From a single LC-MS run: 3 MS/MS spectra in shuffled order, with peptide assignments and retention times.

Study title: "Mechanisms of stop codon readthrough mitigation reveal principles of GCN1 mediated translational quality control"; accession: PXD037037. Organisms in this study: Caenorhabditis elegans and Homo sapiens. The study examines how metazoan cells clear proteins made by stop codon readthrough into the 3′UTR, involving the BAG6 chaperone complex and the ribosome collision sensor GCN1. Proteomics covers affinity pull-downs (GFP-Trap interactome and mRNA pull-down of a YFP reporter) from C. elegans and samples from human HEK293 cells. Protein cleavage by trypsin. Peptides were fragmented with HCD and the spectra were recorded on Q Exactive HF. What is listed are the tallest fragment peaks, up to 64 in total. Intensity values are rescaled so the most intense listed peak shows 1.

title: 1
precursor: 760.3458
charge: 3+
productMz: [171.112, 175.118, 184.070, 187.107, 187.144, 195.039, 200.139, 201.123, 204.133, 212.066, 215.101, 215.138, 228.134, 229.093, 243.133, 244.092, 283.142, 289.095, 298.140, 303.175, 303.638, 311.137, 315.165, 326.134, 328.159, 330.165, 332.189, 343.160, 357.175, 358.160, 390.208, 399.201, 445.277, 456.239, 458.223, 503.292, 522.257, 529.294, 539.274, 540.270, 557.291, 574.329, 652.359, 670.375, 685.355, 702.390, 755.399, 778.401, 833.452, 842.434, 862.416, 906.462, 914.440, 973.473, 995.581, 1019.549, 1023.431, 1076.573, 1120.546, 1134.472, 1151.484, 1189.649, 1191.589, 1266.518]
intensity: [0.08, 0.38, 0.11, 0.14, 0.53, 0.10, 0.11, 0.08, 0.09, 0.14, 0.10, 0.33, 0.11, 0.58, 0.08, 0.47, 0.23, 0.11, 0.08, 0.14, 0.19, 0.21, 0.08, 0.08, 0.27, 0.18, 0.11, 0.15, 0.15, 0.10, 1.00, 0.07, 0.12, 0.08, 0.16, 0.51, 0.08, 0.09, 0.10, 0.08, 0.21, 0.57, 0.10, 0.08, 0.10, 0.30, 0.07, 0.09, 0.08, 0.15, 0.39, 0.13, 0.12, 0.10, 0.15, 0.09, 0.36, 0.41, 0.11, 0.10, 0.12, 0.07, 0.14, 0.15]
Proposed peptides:
- TLDQVLEDVDQ[+0.9840]C[+57.0215]C[+57.0215]QALSQR 0.95
Explained peaks: 390.208 (y3); 574.329 (y5); 187.144 (a2); 503.292 (y4); 244.092 (internal DQ); 862.416 (y7); 175.118 (y1); 215.138 (b2); 702.390 (y6); 557.291 (b5); 330.165 (b3); 458.223 (b4); 343.160 (internal DQV); 1266.518 (y10); 357.175 (internal LDQ); 187.107 (internal DV-CO); 303.175 (y2); 914.440 (b8); 1151.484 (y9); 200.139 (internal QV-CO); 228.134 (internal QV); 289.095 (internal C[+57.0215]Q); 358.160 (internal LED); 215.101 (internal DV); 652.359 (b6-H2O); 1134.472 (y9-NH3); 685.355 (y6-NH3); 529.294 (a5); 243.133 (internal LE); 540.270 (b5-NH3); 670.375 (b6); 201.123 (internal LS)
Retention time: 103.0 min

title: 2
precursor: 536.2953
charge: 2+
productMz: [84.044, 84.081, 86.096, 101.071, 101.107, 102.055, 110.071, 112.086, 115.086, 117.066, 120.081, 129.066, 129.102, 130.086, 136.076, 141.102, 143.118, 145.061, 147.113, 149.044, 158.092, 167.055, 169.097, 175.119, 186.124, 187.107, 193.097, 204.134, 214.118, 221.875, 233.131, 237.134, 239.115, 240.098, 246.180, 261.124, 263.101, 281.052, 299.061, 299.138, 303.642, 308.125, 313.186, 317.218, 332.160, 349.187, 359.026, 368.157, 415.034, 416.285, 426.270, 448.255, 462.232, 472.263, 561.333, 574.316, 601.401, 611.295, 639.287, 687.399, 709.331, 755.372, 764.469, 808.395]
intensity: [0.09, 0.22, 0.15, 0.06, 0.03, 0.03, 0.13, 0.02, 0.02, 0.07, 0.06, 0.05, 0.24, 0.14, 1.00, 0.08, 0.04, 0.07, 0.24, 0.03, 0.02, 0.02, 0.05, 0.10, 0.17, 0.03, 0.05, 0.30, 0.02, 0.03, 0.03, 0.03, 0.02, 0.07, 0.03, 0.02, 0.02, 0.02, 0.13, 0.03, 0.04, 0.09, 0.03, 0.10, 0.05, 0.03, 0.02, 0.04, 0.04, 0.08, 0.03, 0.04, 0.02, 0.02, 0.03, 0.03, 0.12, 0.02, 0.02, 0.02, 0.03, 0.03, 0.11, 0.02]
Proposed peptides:
- SGYYK[+57.0215]VLGK 0.90
Explained peaks: 136.076 (Imm-Y); 204.134 (y2); 129.102 (y1-H2O); 147.113 (y1); 84.081 (Imm-K-NH3); 186.124 (y2-H2O); 86.096 (Imm-L/I); 130.086 (y1-NH3); 601.401 (y5); 764.469 (y6); 317.218 (y3); 308.125 (b3); 416.285 (y4); 117.066 (a2); 145.061 (b2); 448.255 (internal YK[+57.0215]V); 349.187 (internal YK[+57.0215]); 187.107 (y2-NH3); 755.372 (b6); 101.107 (Imm-K)
Retention time: 30.2 min

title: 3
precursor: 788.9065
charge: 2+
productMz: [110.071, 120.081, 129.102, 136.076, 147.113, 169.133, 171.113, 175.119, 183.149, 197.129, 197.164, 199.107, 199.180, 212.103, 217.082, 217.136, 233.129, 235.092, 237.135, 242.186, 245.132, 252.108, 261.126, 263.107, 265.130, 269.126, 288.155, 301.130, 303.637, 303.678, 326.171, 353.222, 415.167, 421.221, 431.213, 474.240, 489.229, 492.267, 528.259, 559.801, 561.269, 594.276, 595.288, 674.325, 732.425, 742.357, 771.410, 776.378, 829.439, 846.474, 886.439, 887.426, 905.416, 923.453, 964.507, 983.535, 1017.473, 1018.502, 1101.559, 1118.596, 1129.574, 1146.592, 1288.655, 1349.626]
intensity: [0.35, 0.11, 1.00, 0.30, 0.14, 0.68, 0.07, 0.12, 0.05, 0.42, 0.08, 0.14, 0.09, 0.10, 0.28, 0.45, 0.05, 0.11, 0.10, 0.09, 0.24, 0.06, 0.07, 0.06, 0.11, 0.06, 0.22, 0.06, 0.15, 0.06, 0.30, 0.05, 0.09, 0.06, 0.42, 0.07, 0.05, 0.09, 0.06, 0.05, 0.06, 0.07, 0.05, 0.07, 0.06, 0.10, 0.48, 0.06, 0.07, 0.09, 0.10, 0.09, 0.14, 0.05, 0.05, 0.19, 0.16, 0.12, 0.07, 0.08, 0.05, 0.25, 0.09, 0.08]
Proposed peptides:
- KIETFLNHYPVES 0.99
Explained peaks: 431.213 (y4); 110.071 (Imm-H); 326.171 (internal PVE); 136.076 (Imm-Y); 217.082 (y2-H2O); 1146.592 (b9); 983.535 (b8); 120.081 (Imm-F); 235.092 (y2); 846.474 (b7); 492.267 (b8²⁺); 242.186 (b2); 1118.596 (a9); 594.276 (y5); 829.439 (b7-NH3); 732.425 (b6); 528.259 (internal LNHY); 1129.574 (b9-NH3)
Retention time: 64.2 min